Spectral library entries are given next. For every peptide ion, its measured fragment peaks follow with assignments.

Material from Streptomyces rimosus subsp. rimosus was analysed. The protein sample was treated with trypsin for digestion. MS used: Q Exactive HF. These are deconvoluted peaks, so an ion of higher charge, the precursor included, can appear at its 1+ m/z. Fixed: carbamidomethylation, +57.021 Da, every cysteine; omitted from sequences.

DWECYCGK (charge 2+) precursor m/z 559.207
84.045 -> 13 Imm-E-H2O
84.082 -> 33 Imm-K-NH3
86.097 -> 100
88.040 -> 9 a1
101.072 -> 22
102.056 -> 18 Imm-E
106.044 -> 5
110.072 -> 33
112.087 -> 7
115.087 -> 23
120.081 -> 18
126.055 -> 7
129.066 -> 6
129.103 -> 48 y1-H2O
130.065 -> 16
130.087 -> 10 y1-NH3
132.081 -> 22
133.043 -> 13 Imm-C(cam)
136.076 -> 20 Imm-Y
141.102 -> 4
143.046 -> 25
143.082 -> 35
143.118 -> 7
145.097 -> 8
147.113 -> 27 y1
156.077 -> 8
157.134 -> 7
158.093 -> 7
159.092 -> 10 Imm-W
169.097 -> 8
169.134 -> 13
170.060 -> 5
171.113 -> 11
173.093 -> 12
173.129 -> 5
175.120 -> 75
185.092 -> 6
185.129 -> 10
185.165 -> 9
186.124 -> 5 y2-H2O
187.087 -> 14
191.081 -> 9
195.113 -> 7
197.129 -> 18
199.108 -> 17
199.181 -> 13
201.087 -> 5
201.124 -> 14
204.135 -> 20 y2
205.081 -> 5
213.160 -> 7
214.119 -> 10
215.139 -> 18
221.129 -> 7
226.119 -> 6
227.104 -> 17
227.176 -> 8
230.151 -> 5
232.141 -> 5
242.150 -> 9
246.182 -> 5
248.160 -> 9
257.161 -> 10
274.120 -> 78 a2
284.105 -> 15 b2-H2O
300.158 -> 7
302.114 -> 20 b2
306.145 -> 10
314.208 -> 7
324.102 -> 7
324.156 -> 17
328.196 -> 12
355.204 -> 5
357.175 -> 4
364.165 -> 40 y3
420.730 -> 5
458.300 -> 32
484.137 -> 5
515.332 -> 9
520.280 -> 6
527.229 -> 17 y4
529.337 -> 15
541.286 -> 6
542.297 -> 11
598.332 -> 43
640.362 -> 6
642.395 -> 5
657.396 -> 12
687.258 -> 22 y5
794.455 -> 57
798.293 -> 15 y6-H2O
804.459 -> 17
816.301 -> 35 y6
890.422 -> 5
905.502 -> 8
923.487 -> 5
945.511 -> 12
1020.552 -> 13
1026.556 -> 5
1099.585 -> 7
Confidence: 0.99

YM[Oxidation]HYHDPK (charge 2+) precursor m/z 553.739
84.082 -> 19 Imm-K-NH3
101.108 -> 4 Imm-K
105.048 -> 1
106.048 -> 2
110.072 -> 41 Imm-H
112.088 -> 2
115.474 -> 1
129.103 -> 23 y1-H2O
130.087 -> 6 y1-NH3
136.076 -> 8 Imm-Y
138.067 -> 3
143.118 -> 1
147.113 -> 19 y1
157.097 -> 1
158.109 -> 1
175.120 -> 8
191.087 -> 9
195.089 -> 2
209.141 -> 20
215.114 -> 1
219.114 -> 3
226.156 -> 17 y2-H2O
227.139 -> 2 y2-NH3
230.082 -> 14
237.135 -> 15
239.114 -> 1
244.167 -> 100 y2
247.109 -> 4 b2-CH4SO
249.100 -> 1
253.094 -> 5
267.110 -> 2
273.136 -> 3
301.130 -> 10
311.107 -> 2 b2
312.179 -> 2
329.194 -> 6
331.198 -> 5
343.174 -> 5
366.155 -> 2
384.168 -> 10 b3-CH4SO
416.158 -> 8 YHD internal
420.181 -> 3
430.160 -> 2 b3-H2O
440.230 -> 3
444.153 -> 4
448.166 -> 7 b3
476.158 -> 2
496.248 -> 2 y4
521.257 -> 8
521.752 -> 3
522.248 -> 2
525.317 -> 25
526.702 -> 1
529.976 -> 1
547.231 -> 3 b4-CH4SO
583.235 -> 4 a4
611.231 -> 4 b4
636.255 -> 3
659.320 -> 3 y5
700.252 -> 1
748.297 -> 1 b5
770.390 -> 3
796.378 -> 9 y6
799.317 -> 26 b6-CH4SO
863.315 -> 19 b6
871.275 -> 2
871.429 -> 23
903.390 -> 1
970.505 -> 8
1039.501 -> 6
Confidence: 0.99

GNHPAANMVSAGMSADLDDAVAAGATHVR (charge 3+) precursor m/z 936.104
209.140 -> 10 HV-CO internal
215.139 -> 5
226.155 -> 3
237.135 -> 15 HV internal
242.150 -> 4 AVA internal
244.166 -> 18
274.103 -> 7 SAD internal
286.140 -> 14 DAV internal
291.120 -> 11 b3-H2O
309.131 -> 14 b3
329.194 -> 12
344.146 -> 6 DLD internal
350.219 -> 5
356.206 -> 5
357.252 -> 5
364.199 -> 3
382.187 -> 6
385.209 -> 7
400.198 -> 67
411.246 -> 5 y3
466.255 -> 8
468.249 -> 4
471.272 -> 10
499.268 -> 37
512.293 -> 8 y4
548.257 -> 4 b6
557.299 -> 4
583.335 -> 4 y5
595.295 -> 4
612.354 -> 14
616.339 -> 7
640.354 -> 37 y6
654.292 -> 4 b14-H2O++
662.298 -> 10 b7
683.392 -> 6
711.391 -> 50 y7
742.365 -> 14
782.429 -> 100 y8
793.339 -> 14 b8
798.417 -> 4
799.420 -> 5
841.432 -> 7
859.434 -> 14
875.382 -> 4 b9-NH3
881.498 -> 41 y9
892.409 -> 28 b9
912.449 -> 4
915.469 -> 3
926.969 -> 6
927.446 -> 11
927.916 -> 7
952.534 -> 29 y10
961.431 -> 5 b10-H2O
979.446 -> 9 b10
1011.509 -> 4
1012.528 -> 3
1015.483 -> 4
1032.472 -> 5 b11-H2O
1033.461 -> 6 b11-NH3
1043.530 -> 24
1050.484 -> 19 b11
1067.560 -> 26 y11
1069.545 -> 15
1072.545 -> 30
1081.531 -> 6
1107.504 -> 32 b12
1128.535 -> 5
1142.596 -> 9
1168.613 -> 5
1182.589 -> 46 y12
1188.574 -> 19
1238.546 -> 8 b13
1239.531 -> 4
1244.643 -> 12
1258.608 -> 45
1283.638 -> 9
1295.674 -> 17 y13
1354.666 -> 5
1372.693 -> 79
1410.708 -> 14 y14
1419.579 -> 4
1470.752 -> 25
1481.735 -> 8 y15
1486.779 -> 8
1511.635 -> 12 b16
1514.701 -> 7
1568.764 -> 16 y16
1594.702 -> 6
1608.827 -> 34
1627.798 -> 4
1628.773 -> 11
1756.829 -> 11 y18
1790.791 -> 30
1834.889 -> 9
1872.909 -> 13
1914.906 -> 5 y20
1915.881 -> 3
1925.799 -> 6 b20
2480.170 -> 3 y26-H2O
2497.188 -> 7
Confidence: 0.99

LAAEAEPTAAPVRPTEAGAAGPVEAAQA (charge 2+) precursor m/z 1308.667
185.129 -> 5 b2
191.079 -> 8
197.128 -> 5 PV internal
200.103 -> 21 y2-H2O
201.087 -> 22 y2-NH3
218.114 -> 11 y2
226.119 -> 5 AGP internal
254.150 -> 4 GPV internal
256.167 -> 7 b3
270.143 -> 11
272.124 -> 27 y3-NH3
289.152 -> 4 y3
301.187 -> 11
314.172 -> 5
326.172 -> 7 PVE internal
341.182 -> 5 PTAA internal
343.162 -> 15 y4-NH3
357.210 -> 6
383.193 -> 6 GPVE internal
385.207 -> 13 b4
397.210 -> 13 PVEA internal
400.182 -> 6 EAAQ internal
411.224 -> 8
428.250 -> 6 a5
456.246 -> 12 b5
468.248 -> 5 PVEAA internal
472.205 -> 16 y5-NH3
489.231 -> 6 y5
496.241 -> 6
514.251 -> 5
525.268 -> 14
540.267 -> 6
557.297 -> 5 a6
581.257 -> 5
585.289 -> 26 b6
596.308 -> 7 PVEAAQ internal
629.365 -> 6
652.296 -> 4
653.329 -> 9
685.356 -> 6 y7
724.357 -> 5 y8-H2O
725.378 -> 6
742.372 -> 14 y8
744.388 -> 7
765.385 -> 7 b8-H2O
837.432 -> 6 y18-H2O++
854.429 -> 10 b9
925.464 -> 6 b10
926.466 -> 6 b10 iso1
929.451 -> 4
996.958 -> 4
1005.506 -> 30
1104.573 -> 11
1232.630 -> 4
1277.683 -> 6 b13
1290.667 -> 16
1292.657 -> 5
1333.691 -> 6
1347.700 -> 18
1403.733 -> 21
1474.773 -> 6
1475.764 -> 15
1544.807 -> 7
1604.794 -> 5
1605.818 -> 7
1672.884 -> 6
1673.874 -> 16 y18-H2O
1674.858 -> 39 y18-NH3
1691.874 -> 100 y18
1733.864 -> 5
1744.904 -> 13 y19-H2O
1762.920 -> 10 y19
1763.900 -> 24
1776.929 -> 9
1786.895 -> 10 b19-NH3
1803.896 -> 9
1804.928 -> 30
1815.946 -> 7 y20-H2O
1834.964 -> 5
1847.963 -> 17
1874.960 -> 61 b20
1877.950 -> 4
1916.965 -> 5 y21-H2O
1931.979 -> 53 b21
1933.957 -> 42
1943.971 -> 9
2014.996 -> 5 y22-NH3
2016.045 -> 5
2032.087 -> 18
2033.049 -> 96
2101.110 -> 9
2128.073 -> 18
2141.090 -> 14
2161.089 -> 12 y23
2233.143 -> 5
2258.132 -> 6
2401.159 -> 5
2413.066 -> 9
2599.195 -> 13
2619.215 -> 22
Confidence: 0.99

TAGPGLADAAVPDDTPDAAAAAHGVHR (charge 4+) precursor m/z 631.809
175.087 -> 3
175.120 -> 15 y1
185.093 -> 8 PD-CO internal
185.165 -> 2
187.072 -> 4 AD internal
191.083 -> 3
197.128 -> 2 VP internal
201.087 -> 2
201.123 -> 2
213.088 -> 15 PD internal
213.160 -> 2
215.139 -> 3
217.083 -> 4 DT internal
231.061 -> 2 DD internal
243.134 -> 3
244.166 -> 2
258.108 -> 4 ADA internal
263.140 -> 13
280.129 -> 2
284.127 -> 10 PDA internal
300.155 -> 5 LAD internal
312.180 -> 6 y2
314.170 -> 2
328.115 -> 17 PDD internal
332.108 -> 3 DDT internal
355.161 -> 3 PDAA internal
368.229 -> 3
396.224 -> 3
401.167 -> 3
409.723 -> 2 y8++
411.152 -> 5
426.200 -> 2 PDAAA internal
429.163 -> 15 PDDT internal
431.231 -> 3
436.222 -> 2
443.191 -> 2
454.232 -> 7 PGLAD internal
468.271 -> 17 y4
479.266 -> 4 b6-H2O
487.301 -> 2
493.243 -> 2
497.281 -> 5
511.251 -> 6
528.253 -> 3
564.285 -> 2
568.303 -> 3
582.288 -> 4
605.329 -> 23 y5
614.307 -> 3
618.339 -> 5
622.320 -> 3
635.317 -> 3
641.238 -> 4
653.326 -> 6
676.367 -> 16 y6
683.339 -> 10 b8
689.378 -> 8
694.837 -> 7 y14++
708.354 -> 2
712.289 -> 2
724.373 -> 2
736.365 -> 12 b9-H2O
747.404 -> 21 y7
754.374 -> 16 b9
760.413 -> 5
780.391 -> 3
789.393 -> 3
791.871 -> 4 y16-H2O++
797.418 -> 3 a10
802.396 -> 3
807.403 -> 22 b10-H2O
818.441 -> 22 y8
825.412 -> 18 b10
835.442 -> 3
854.361 -> 2
864.410 -> 2
875.441 -> 7
889.477 -> 20 y9
906.467 -> 5 b11-H2O
960.515 -> 23 y10
990.470 -> 7
998.485 -> 3
1015.506 -> 2
1020.518 -> 2
1036.497 -> 9
1075.546 -> 9 y11
1076.533 -> 3
1091.520 -> 14
1094.564 -> 3
1154.582 -> 3 y12-H2O
1172.596 -> 100 y12
1256.639 -> 3
1273.644 -> 16 y13
1355.713 -> 4
1370.668 -> 4 y14-H2O
1485.690 -> 3 y15-H2O
1503.697 -> 20 y15
1583.748 -> 9
1600.751 -> 91 y16
1892.964 -> 4
Confidence: 0.99

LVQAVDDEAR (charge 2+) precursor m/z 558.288
84.045 -> 21 Imm-E-H2O
84.082 -> 15
86.097 -> 92 Imm-L/I
101.072 -> 51 Imm-Q
102.055 -> 5 Imm-E
106.046 -> 3
110.072 -> 35
112.088 -> 8 Imm-R-NH3
115.087 -> 4
116.071 -> 3
117.102 -> 3
120.081 -> 3
129.103 -> 26
130.087 -> 7
136.076 -> 4
138.066 -> 3
141.102 -> 4
143.118 -> 6 AV-CO internal
147.113 -> 18
155.082 -> 7
157.109 -> 3 y1-H2O
157.134 -> 4
158.093 -> 9 y1-NH3
166.061 -> 4
169.097 -> 9
171.114 -> 5 AV internal
172.108 -> 9 QA-CO internal
173.129 -> 11
175.120 -> 55 y1
182.092 -> 7
183.077 -> 5
183.113 -> 4
185.129 -> 3
185.165 -> 100 a2
186.088 -> 3
186.124 -> 4
192.077 -> 5
199.108 -> 6
200.104 -> 13 QA internal
201.124 -> 7
209.104 -> 19
213.160 -> 30 b2
218.150 -> 4
223.156 -> 6
228.135 -> 13 VQ internal
229.132 -> 11 y2-NH3
242.151 -> 4
246.157 -> 27 y2
246.181 -> 4
253.094 -> 7
254.150 -> 6
267.113 -> 5
270.109 -> 5
282.145 -> 7
291.168 -> 7
299.170 -> 18 VQA internal
313.188 -> 4
327.167 -> 3
340.163 -> 3
341.146 -> 3
341.217 -> 21 b3
345.225 -> 4
352.667 -> 3 y6++
359.242 -> 3
375.200 -> 23 y3
382.137 -> 5
386.215 -> 4
391.202 -> 3
393.227 -> 4
412.192 -> 7
412.256 -> 6 b4
428.226 -> 13
429.230 -> 41
459.226 -> 3
490.227 -> 30 y4
494.310 -> 4
530.277 -> 30
540.321 -> 4
541.316 -> 5
542.297 -> 4
549.776 -> 3 p-NH3++
561.302 -> 4
576.353 -> 6
605.254 -> 60 y5
632.337 -> 7
646.392 -> 3
647.396 -> 3
648.392 -> 5
704.322 -> 53 y6
760.388 -> 4
775.360 -> 91 y7
784.451 -> 6
795.403 -> 8
866.399 -> 4
885.408 -> 80 y8-H2O
886.396 -> 42 y8-NH3
903.419 -> 65 y8
907.462 -> 6
914.493 -> 5
1002.482 -> 5 y9
Confidence: 0.99